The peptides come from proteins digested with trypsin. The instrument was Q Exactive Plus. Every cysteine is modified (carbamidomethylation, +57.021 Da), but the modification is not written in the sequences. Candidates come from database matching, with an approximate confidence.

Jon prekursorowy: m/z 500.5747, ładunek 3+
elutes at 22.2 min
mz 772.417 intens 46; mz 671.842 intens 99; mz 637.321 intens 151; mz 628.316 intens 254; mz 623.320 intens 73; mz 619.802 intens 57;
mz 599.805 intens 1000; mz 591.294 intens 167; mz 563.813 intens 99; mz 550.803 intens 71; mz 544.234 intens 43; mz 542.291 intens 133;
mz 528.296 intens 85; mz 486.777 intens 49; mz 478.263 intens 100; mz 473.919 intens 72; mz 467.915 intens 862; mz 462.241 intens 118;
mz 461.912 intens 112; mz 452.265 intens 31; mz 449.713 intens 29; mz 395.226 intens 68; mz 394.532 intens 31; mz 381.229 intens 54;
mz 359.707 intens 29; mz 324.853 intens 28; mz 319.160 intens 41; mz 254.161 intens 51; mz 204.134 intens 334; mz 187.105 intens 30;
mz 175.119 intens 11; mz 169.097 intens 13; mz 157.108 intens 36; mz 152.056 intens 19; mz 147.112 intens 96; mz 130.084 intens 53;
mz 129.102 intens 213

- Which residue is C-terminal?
  Lysine (K)

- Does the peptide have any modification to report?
  Yes, the peptide has phosphorylation on S9.

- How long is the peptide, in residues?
  A total of 13 residues.

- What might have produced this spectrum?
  {"RPRPPNAPS[+79.9663]QDGK": "almost certain"}

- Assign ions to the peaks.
  147.112  y1
204.134  y2
319.160  y3
254.161  b2
359.707  b6 2+
395.226  b7 2+
129.102  y1-H2O
130.084  y1-NH3
187.105  y2-NH3
623.320  y12-H3PO4 2+
772.417  b7-NH3
478.263  b9-H3PO4 2+
542.291  b10-H3PO4 2+
599.805  b11-H3PO4 2+
628.316  b12-H3PO4 2+
467.915  p-H3PO4 3+
169.097  internal-AP

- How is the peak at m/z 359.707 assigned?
  m/z 359.707 is labelled b6 2+, which refers to the first 6 residues (RPRPPN), charge 2+.

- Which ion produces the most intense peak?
  Peak m/z 599.805 -> b11-H3PO4 2+: the first 11 residues (RPRPPNAPSQD), charge 2+ after loss of phosphoric acid.

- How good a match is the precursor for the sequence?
  That is an error of -1.3 ppm, since the calculated m/z is 500.5753.

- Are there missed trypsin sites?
  No missed cleavages.